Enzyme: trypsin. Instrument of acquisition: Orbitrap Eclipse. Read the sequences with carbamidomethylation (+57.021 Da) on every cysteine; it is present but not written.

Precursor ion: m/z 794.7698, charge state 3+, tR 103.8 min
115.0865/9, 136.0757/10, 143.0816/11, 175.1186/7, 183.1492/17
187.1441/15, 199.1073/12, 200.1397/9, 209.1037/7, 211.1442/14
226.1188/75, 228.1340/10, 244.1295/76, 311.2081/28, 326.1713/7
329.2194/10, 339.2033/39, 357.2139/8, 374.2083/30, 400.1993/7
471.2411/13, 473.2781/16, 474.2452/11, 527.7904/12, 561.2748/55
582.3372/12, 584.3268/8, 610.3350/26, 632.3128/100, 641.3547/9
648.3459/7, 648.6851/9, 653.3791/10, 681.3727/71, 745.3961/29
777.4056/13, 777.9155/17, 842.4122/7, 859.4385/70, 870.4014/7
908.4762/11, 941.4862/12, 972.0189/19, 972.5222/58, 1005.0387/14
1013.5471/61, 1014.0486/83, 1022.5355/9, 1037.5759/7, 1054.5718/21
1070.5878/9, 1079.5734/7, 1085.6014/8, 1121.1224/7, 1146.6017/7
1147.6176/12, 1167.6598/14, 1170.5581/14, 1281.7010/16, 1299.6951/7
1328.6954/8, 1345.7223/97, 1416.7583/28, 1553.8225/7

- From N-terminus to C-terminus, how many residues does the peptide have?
  Number of residues: 22.

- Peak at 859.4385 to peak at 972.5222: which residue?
  Measured gap 113.0837 versus residue mass 113.0841: a match to leucine or isoleucine (L/I).

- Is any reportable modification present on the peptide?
  None.

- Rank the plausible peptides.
  AATLPIYVHAPYLINLASANNR (99%)

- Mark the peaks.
  a2 = 115.0865, imm(Y) = 136.0757, b2 = 143.0816, y1 = 175.1186, internal-LP-CO = 183.1492, internal-IN-CO = 200.1397, internal-HA = 209.1037, internal-LP = 211.1442, b3-H2O = 226.1188, internal-IN = 228.1340, b3 = 244.1295, a4 = 329.2194, b4-H2O = 339.2033, b4 = 357.2139, internal-PIY = 374.2083, internal-YVH = 400.1993, internal-PIYV = 473.2781, y4 = 474.2452, y5 = 561.2748, internal-PIYVH = 610.3350, y6 = 632.3128, internal-PIYVHA = 681.3727, y7 = 745.3961, y14 2+ = 777.4056, y8-NH3 = 842.4122, y8 = 859.4385, y16 2+ = 908.4762, y9 = 972.5222, y18-NH3 2+ = 1005.0387, y18 2+ = 1013.5471, y18 2+ isotope = 1014.0486, b10 = 1037.5759, y10 = 1085.6014, y21-NH3 2+ = 1147.6176, y12-NH3 = 1328.6954, y12 = 1345.7223, y13 = 1416.7583, y14 = 1553.8225